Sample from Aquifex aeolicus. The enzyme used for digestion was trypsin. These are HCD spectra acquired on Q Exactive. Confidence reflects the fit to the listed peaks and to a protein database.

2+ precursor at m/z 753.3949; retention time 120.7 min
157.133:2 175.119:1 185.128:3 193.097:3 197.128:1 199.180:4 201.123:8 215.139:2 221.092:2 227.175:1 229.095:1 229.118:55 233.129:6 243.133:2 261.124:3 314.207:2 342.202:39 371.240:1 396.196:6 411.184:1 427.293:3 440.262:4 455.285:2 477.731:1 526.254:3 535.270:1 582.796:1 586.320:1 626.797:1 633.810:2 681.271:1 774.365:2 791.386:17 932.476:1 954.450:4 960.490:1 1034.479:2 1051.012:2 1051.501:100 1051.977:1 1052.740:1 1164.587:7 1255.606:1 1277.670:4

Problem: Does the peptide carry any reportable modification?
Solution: Yep: carbamidomethylation on C8.

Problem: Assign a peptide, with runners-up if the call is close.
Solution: VEIIPYPC[+57.0215]YPVR
Probability: 0.99

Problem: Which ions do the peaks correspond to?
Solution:
m/z 175.119: y1
m/z 197.128: internal-PV
m/z 199.180: internal-II-CO
m/z 201.123: a2
m/z 215.139: internal-EI-CO
m/z 227.175: internal-II
m/z 229.118: b2
m/z 233.129: internal-PY-CO
m/z 243.133: internal-EI
m/z 261.124: internal-PY
m/z 314.207: a3
m/z 342.202: b3
m/z 371.240: y3
m/z 396.196: y6++
m/z 427.293: a4
m/z 455.285: b4
m/z 477.731: y7++
m/z 526.254: y8++
m/z 582.796: y9++
m/z 681.271: internal-PYPC[+57.0215]Y
m/z 774.365: y6-NH3
m/z 791.386: y6
m/z 954.450: y7
m/z 1034.479: y8-NH3
m/z 1051.501: y8
m/z 1164.587: y9
m/z 1277.670: y10